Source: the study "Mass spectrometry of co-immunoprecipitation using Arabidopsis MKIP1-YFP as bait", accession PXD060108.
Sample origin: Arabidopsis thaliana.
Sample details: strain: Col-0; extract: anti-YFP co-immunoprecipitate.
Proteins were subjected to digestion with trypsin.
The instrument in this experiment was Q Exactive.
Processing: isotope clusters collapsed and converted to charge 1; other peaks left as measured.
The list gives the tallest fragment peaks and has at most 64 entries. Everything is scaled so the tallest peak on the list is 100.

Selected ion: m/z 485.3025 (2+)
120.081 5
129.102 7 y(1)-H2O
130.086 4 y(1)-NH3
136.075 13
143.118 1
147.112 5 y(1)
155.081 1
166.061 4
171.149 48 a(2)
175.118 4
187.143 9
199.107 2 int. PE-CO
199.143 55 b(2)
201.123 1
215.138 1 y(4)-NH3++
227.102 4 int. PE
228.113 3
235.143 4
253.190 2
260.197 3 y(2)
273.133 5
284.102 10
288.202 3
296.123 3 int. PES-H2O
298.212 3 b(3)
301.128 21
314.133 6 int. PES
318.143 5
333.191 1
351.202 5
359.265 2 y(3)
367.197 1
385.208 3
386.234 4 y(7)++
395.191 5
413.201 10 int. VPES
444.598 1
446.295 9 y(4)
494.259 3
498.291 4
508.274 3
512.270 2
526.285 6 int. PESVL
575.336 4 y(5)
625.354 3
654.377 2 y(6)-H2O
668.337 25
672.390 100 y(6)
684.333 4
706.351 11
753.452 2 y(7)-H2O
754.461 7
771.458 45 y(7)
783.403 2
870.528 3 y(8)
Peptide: VVVPESVLK
Conf.: high, 99%
Formula: C45H80N10O13
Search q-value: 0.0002
Measured neutral mass: 968.590 Da
Stretches of unproven order: none